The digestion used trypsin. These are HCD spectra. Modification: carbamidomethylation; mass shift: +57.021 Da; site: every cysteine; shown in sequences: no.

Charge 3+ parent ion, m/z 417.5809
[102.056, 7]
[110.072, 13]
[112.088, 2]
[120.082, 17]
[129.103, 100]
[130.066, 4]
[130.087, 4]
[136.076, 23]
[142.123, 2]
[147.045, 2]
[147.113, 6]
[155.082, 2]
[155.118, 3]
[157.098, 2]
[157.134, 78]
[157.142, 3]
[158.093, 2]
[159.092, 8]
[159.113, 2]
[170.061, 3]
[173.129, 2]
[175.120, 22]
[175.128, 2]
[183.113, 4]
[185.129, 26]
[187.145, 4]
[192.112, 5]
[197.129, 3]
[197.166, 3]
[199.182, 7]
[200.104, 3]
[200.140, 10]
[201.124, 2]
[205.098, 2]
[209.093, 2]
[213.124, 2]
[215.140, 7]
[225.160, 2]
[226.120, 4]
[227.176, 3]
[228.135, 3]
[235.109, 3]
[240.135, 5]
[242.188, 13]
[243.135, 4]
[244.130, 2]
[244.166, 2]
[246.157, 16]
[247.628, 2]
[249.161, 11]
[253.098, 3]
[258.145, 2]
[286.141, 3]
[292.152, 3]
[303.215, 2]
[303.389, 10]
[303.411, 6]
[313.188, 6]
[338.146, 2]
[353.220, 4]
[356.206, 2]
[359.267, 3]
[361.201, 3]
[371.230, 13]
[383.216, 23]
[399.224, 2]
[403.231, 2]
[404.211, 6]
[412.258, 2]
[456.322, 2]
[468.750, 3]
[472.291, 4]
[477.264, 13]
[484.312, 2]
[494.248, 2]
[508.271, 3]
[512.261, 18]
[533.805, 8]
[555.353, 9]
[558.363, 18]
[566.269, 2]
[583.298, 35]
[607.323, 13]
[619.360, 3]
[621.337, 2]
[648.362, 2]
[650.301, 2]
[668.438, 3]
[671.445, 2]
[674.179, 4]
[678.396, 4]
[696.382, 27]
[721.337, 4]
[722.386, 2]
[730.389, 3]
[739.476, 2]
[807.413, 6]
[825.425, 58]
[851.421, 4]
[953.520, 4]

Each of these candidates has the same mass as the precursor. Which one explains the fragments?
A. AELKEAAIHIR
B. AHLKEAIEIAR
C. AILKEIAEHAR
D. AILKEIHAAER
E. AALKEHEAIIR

AILKEIAEHAR, listed as C.

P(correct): 99%
Assigned peaks:
ion	m/z
imm E	102.056
imm H	110.072
imm R-NH3	112.088
a2	157.134
y1-NH3	158.093
y1	175.120
b2	185.129
y3++	192.112
IL-CO internal	199.182
EI-CO internal	215.140
IL internal	227.176
KE-H2O internal	240.135
LK internal	242.188
EI internal	243.135
y2	246.157
y4-H2O++	247.628
KE internal	258.145
y5++	292.152
AEH internal	338.146
LKE-H2O internal	353.220
y9+++	356.206
LKE internal	371.230
y3	383.216
y7-H2O++	404.211
y8-NH3++	468.750
y8++	477.264
ILKE internal	484.312
y4-H2O	494.248
y4	512.261
y9++	533.805
b5	555.353
y5-NH3	566.269
y5	583.298
b6	668.438
y6	696.382
b7	739.476
y7-H2O	807.413
y7	825.425
y8	953.520